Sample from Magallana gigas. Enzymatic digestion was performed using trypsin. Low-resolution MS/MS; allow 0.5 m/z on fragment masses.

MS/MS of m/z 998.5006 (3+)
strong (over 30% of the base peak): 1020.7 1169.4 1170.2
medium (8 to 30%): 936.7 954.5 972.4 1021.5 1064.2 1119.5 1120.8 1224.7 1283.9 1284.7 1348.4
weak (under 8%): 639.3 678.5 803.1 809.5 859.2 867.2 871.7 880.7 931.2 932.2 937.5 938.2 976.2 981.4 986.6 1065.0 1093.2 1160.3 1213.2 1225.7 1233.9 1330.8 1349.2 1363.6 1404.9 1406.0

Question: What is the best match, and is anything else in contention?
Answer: GQLETQPLSPPLQKLEDFYMTDSISR
Reliability: high, 99%

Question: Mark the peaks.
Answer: [(639.3, "b6-H2O"), (678.5, "y6"), (803.1, "y13(2+)"), (809.5, "y7"), (880.7, "b16(2+)"), (937.5, "b9-NH3"), (938.2, "b17(2+)"), (954.5, "b9"), (972.4, "y8"), (1020.7, "y17(2+)"), (1064.2, "y18(2+)"), (1093.2, "b19(2+)"), (1119.5, "y9"), (1120.8, "y19(2+)"), (1169.4, "y20(2+)"), (1283.9, "y22(2+)"), (1348.4, "y23(2+)"), (1363.6, "y11"), (1404.9, "y24(2+)")]

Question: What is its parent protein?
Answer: NADH-ubiquinone oxidoreductase 75 kDa subunit, mitochondrial (CGI_10021398, K1RIT6), residues 683 to 708 (other genes whose proteins hold it: 4).